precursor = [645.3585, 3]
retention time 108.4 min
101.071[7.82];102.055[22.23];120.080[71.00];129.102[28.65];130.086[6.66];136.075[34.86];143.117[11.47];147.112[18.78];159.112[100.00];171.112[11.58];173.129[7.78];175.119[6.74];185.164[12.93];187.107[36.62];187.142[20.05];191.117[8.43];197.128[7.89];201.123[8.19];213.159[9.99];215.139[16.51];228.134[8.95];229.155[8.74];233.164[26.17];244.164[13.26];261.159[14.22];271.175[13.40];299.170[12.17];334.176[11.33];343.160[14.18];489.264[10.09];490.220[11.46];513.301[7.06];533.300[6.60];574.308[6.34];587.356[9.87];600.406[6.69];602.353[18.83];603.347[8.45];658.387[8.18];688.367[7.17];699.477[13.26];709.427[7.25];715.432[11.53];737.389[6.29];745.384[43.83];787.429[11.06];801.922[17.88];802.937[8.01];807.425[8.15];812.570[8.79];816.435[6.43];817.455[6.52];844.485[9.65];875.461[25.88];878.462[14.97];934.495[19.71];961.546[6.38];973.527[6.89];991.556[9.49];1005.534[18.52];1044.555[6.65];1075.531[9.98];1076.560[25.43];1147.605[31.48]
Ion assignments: 147.11 -> y1 +K, 489.26 -> y4 +NVE, 602.35 -> y5 +L, 715.43 -> y6 +I, 844.49 -> y7 +E, 973.53 -> y8 +E, 1044.56 -> y9 +A, 171.11 -> b2 +LG, 513.30 -> b5 +LTQ, 961.55 -> b9, 129.10 -> y1-H2O, 130.09 -> y1-NH3, 709.43 -> b7-H2O, 143.12 -> a2, 101.07 -> imm Q, 102.06 -> imm E, 136.08 -> imm Y
Likeliest peptide: LGLTQITYAEEILNVEK
Confidence in the match: very likely, 90%
Other possibilities: n/a
Precursor error: +6.6 ppm | Backbone bonds with an ion: 9 of 16 | Observed mass: 1933.054 Da | Residues the ladder does not order: L1-G2, L3-Q5, I6-Y8, N14-E16
Likely interfering peptide: SVFLNDIAAAFEASQKPK [z=3] - 187.11 -> b2, 244.16 -> y2, 334.18 -> b3, 658.39 -> y6, 787.43 -> y7, 934.50 -> y8, 1005.53 -> y9, 1147.61 -> y11

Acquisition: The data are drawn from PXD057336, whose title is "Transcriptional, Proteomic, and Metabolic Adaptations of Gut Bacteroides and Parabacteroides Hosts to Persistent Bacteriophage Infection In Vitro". The protein sample was treated with trypsin for digestion. Spectra were acquired by HCD fragmentation; the instrument was Orbitrap Exploris 480.